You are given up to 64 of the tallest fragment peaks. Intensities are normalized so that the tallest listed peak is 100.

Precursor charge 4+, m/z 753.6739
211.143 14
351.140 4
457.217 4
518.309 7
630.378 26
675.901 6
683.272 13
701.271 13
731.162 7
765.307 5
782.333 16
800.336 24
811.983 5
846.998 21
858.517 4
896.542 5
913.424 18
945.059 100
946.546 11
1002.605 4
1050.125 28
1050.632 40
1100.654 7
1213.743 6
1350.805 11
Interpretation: QDAPSDSVLPIPVATAVHLK(+114.04)LVQPFVR (fairly confident, 90%)
Modified residues: a diglycine remnant of ubiquitin on K20
Theoretical neutral mass: 3010.6604 Da
Bond coverage: 11 of 26
Protein match: Cytokine-inducible SH2-containing protein (Cish, Q62225)
Organism: Mus musculus
Measured neutral mass: 3010.666 Da
Peak assignments:
y4	518.309
y7	858.517
y8	1100.654
y9	1213.743
y10	1350.805
y10^2	675.901
y14^2	846.998
y15^2	896.542
y16^2	945.059
y16^3	630.378
y18^2	1050.125
b7	701.271
b8	800.336
b9	913.424
b7-H2O	683.272
b8-H2O	782.333
internal-LP	211.143
y18^2+i	1050.632

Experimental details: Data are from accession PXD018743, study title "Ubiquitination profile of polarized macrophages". Organism(s): Mus musculus. Cleavage enzyme: trypsin. Instrument: Q Exactive (fragmentation by HCD).